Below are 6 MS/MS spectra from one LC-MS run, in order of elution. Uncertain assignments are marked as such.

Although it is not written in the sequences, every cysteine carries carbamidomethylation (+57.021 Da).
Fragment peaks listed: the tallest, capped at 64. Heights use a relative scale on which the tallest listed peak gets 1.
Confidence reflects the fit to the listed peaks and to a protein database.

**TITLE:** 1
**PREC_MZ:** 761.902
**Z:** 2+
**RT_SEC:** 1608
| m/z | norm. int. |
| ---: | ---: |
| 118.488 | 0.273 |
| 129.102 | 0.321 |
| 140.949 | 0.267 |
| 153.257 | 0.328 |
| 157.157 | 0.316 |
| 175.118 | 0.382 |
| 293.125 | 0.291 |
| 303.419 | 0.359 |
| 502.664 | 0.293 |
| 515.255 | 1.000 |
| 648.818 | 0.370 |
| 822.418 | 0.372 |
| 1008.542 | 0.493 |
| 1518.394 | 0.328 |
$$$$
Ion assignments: 515.26: y(4), 1008.54: b(10), 175.12: y(1), 822.42: y(7)
Peptide call: KVTESGVGHIPQDR 0.60

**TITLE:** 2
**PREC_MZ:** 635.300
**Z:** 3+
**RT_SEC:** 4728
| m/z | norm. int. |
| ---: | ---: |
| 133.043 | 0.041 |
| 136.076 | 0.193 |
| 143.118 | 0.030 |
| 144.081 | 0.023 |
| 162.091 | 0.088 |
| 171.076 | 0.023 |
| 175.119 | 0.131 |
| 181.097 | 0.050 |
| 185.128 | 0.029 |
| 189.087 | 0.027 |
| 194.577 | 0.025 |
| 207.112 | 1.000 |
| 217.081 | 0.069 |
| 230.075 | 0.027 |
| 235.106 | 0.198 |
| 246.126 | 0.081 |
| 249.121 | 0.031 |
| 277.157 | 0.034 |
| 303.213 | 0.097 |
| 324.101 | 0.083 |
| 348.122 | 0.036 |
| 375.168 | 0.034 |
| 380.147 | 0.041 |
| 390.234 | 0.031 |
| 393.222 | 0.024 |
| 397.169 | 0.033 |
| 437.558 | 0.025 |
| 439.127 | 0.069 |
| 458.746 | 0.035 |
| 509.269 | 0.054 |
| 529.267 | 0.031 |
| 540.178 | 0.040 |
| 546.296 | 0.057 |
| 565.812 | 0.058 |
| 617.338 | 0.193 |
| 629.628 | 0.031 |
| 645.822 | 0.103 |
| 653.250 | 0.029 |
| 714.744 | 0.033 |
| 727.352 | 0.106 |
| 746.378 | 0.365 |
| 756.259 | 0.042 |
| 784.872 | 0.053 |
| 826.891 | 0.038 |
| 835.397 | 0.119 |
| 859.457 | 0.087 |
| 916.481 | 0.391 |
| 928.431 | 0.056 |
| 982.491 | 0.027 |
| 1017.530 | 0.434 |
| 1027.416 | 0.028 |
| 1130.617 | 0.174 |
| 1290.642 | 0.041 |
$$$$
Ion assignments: 207.11: a(2), 1017.53: y(9), 916.48: y(8), 746.38: y(6), 235.11: b(2), 136.08: imm(Y), 617.34: y(5), 1130.62: y(10), 175.12: y(1), 835.40: y(14)(2+), 727.35: y(12)(2+), 645.82: y(11)(2+), 303.21: y(2), 859.46: y(7), 324.10: int YC, 217.08: int TD, 439.13: int DYC, 565.81: y(10)(2+), 546.30: y(4), 509.27: y(9)(2+), 784.87: y(13)(2+), 756.26: b(6)-18, 1290.64: y(11), 380.15: int TDY, 133.04: imm(C(cam)), 540.18: int TDYC, 826.89: y(14)-17(2+), 458.75: y(8)(2+), 375.17: int CLT, 629.63: precursor-17(3+), 529.27: y(4)-17, 249.12: int FT, 1027.42: b(9)-18, 189.09: int TD-28
Peptide call: SFTDYCLTGIEANEKR 0.99

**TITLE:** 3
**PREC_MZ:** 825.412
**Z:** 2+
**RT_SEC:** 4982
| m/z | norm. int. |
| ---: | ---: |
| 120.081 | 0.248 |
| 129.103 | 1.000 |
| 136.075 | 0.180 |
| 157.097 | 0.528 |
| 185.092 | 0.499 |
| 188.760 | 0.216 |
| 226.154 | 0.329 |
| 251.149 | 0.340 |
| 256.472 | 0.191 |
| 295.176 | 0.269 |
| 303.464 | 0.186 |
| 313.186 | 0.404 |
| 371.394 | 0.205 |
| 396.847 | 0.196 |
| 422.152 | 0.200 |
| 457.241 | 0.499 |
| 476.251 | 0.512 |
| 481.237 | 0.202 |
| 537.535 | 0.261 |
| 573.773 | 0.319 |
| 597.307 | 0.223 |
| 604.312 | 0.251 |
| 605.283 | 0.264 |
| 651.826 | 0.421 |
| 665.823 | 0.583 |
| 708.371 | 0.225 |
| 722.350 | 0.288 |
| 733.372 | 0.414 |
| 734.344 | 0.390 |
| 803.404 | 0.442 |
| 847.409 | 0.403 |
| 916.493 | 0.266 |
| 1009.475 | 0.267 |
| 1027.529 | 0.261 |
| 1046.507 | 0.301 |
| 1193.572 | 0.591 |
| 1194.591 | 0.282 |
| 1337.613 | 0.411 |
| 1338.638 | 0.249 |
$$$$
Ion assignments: 1193.57: b(10), 665.82: b(11)(2+), 157.10: a(2), 476.25: b(4), 185.09: b(2), 457.24: y(4), 803.40: y(7), 733.37: y(12)(2+), 1337.61: y(11), 313.19: b(3), 847.41: b(7), 734.34: b(6), 251.15: int HL, 226.15: int PK, 1046.51: b(9), 295.18: b(3)-18, 916.49: y(8), 605.28: b(5), 1027.53: y(9)-18, 604.31: y(5), 120.08: imm(F), 597.31: b(10)(2+), 422.15: int YEE, 136.08: imm(Y)
Peptide call: SPKYEEIAQFHLST 0.99

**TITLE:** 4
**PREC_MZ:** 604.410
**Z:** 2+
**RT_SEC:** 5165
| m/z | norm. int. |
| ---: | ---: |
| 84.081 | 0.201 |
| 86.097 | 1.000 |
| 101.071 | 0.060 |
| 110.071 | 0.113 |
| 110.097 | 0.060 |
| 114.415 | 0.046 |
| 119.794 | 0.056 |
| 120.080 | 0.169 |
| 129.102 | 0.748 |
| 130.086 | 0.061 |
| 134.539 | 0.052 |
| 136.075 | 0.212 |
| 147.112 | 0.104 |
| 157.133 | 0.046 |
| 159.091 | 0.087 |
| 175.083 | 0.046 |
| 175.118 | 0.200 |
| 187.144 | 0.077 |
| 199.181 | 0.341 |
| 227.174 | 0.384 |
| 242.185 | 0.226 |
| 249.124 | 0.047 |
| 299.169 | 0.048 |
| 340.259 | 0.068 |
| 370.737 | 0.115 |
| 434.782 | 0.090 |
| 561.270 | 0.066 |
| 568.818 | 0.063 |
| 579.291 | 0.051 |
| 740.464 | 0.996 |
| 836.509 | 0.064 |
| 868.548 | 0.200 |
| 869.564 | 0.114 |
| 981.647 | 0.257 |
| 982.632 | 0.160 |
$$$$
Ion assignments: 86.10: imm(L/I), 740.46: y(6), 227.17: b(2), 199.18: a(2), 981.65: y(8), 242.19: int LK, 84.08: imm(K-17), 868.55: y(7), 175.12: y(1), 370.74: y(6)(2+), 434.78: y(7)(2+), 340.26: b(3)
Peptide call: IILKPELIIR 0.90

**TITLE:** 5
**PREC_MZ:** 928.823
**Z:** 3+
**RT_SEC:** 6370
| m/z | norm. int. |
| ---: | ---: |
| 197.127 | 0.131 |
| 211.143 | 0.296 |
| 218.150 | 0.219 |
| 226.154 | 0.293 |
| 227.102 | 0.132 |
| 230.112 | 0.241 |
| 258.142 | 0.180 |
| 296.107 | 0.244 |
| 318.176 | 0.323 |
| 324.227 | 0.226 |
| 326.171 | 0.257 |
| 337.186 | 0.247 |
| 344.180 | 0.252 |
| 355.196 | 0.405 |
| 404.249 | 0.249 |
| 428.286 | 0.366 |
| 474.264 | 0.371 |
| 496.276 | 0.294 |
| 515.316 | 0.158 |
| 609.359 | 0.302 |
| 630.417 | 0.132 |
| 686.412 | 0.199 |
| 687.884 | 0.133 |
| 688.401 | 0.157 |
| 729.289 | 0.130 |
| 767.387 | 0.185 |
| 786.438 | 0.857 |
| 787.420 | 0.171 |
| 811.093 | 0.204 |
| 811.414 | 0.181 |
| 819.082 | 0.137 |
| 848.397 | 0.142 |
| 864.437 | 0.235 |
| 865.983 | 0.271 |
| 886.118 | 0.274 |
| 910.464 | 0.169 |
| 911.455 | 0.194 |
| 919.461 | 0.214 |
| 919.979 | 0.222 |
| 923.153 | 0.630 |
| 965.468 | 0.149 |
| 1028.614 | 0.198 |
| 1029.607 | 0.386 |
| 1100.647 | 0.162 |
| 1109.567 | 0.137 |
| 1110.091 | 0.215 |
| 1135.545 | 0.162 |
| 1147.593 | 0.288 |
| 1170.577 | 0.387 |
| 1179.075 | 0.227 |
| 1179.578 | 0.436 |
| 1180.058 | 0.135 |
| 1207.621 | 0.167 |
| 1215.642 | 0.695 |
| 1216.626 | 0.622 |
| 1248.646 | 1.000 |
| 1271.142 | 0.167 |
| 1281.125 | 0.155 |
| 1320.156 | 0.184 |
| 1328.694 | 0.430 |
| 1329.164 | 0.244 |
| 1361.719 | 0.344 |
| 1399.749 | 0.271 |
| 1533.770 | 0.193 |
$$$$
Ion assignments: 1215.64: y(22)(2+), 923.15: precursor-17(3+), 1179.58: b(21)(2+) isotope, 1328.69: y(24)(2+), 355.20: b(3), 1170.58: b(21)-17(2+), 428.29: y(4), 226.15: b(2), 886.12: y(24)(3+), 865.98: y(16)(2+), 337.19: b(3)-18, 1179.08: b(21)(2+), 218.15: y(2), 1320.16: y(24)-17(2+), 811.41: b(7), 258.14: int GIS, 1271.14: y(23)-18(2+), 515.32: y(5), 965.47: b(16)(2+), 687.88: y(13)(2+)
Peptide call: KPEPDMLQDLKDRYEAIGGISPLAK 0.90
Probably co-isolated: IGDPLITCDLELIKEK, charge 2, m/z 929.00; its peaks: 404.25: y(3), 496.28: b(5), 609.36: b(6), 630.42: y(5), 1147.59: y(9), 1248.65: y(10)

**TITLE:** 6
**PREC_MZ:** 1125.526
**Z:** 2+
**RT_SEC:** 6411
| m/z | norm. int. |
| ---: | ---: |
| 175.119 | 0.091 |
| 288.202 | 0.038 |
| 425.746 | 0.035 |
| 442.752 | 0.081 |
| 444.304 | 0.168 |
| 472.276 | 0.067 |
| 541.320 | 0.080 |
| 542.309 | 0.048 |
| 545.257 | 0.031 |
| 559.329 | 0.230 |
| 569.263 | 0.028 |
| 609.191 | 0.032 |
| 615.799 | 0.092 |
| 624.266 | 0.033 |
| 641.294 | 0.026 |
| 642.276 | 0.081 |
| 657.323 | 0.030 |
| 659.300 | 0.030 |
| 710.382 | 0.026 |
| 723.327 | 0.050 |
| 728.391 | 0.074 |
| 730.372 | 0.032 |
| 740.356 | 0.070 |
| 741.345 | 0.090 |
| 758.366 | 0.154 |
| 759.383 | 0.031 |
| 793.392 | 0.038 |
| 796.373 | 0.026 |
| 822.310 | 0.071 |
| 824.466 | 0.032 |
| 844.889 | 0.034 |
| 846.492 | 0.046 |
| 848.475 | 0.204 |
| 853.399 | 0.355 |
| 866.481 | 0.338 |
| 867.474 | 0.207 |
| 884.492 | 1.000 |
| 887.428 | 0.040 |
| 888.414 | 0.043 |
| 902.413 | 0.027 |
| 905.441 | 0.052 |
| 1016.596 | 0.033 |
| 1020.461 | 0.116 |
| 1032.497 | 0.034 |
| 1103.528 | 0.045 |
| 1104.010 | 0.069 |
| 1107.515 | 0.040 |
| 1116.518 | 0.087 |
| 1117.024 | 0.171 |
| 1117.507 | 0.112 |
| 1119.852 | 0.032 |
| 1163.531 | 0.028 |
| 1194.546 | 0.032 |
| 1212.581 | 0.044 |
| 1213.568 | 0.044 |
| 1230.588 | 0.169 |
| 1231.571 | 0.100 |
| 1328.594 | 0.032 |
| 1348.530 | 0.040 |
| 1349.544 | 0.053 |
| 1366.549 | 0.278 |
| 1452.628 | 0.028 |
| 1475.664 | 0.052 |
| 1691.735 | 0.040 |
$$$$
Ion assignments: 884.49: y(7), 853.40: y(14)(2+), 866.48: y(7)-18, 1366.55: b(13), 559.33: y(4), 867.47: y(7)-17, 1117.02: precursor-17(2+), 1230.59: y(10), 444.30: y(3), 758.37: b(8), 1020.46: b(10), 615.80: y(10)(2+), 175.12: y(1), 741.35: b(8)-17, 1116.52: precursor-18(2+), 642.28: b(7)-17, 541.32: y(4)-18, 740.36: b(8)-18, 1349.54: b(13)-17, 1475.66: y(12)-17, 905.44: b(9), 542.31: y(4)-17, 1212.58: y(10)-18, 1213.57: y(10)-17, 888.41: b(9)-17, 1348.53: b(13)-18, 887.43: b(9)-18, 1691.74: b(16), 288.20: y(2), 844.89: y(14)-17(2+), 730.37: a(8), 1328.59: y(11)-17, 545.26: b(6), 657.32: y(5)-17, 659.30: b(7), 641.29: b(7)-18, 710.38: int PLDDRL, 796.37: y(13)(2+)
Peptide call: TAGSLDNVFDCADPLDDRLR 0.99

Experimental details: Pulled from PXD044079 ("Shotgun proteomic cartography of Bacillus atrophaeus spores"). The origin of the sample is Bacillus atrophaeus ATCC 9372. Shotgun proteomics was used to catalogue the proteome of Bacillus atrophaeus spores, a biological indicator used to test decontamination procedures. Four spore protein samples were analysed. The sample: strain: ATCC 9372; material: spores; extract: SDS-PAGE single band, trypsin digest. The digesting enzyme was trypsin. Instrument of acquisition: Q Exactive HF.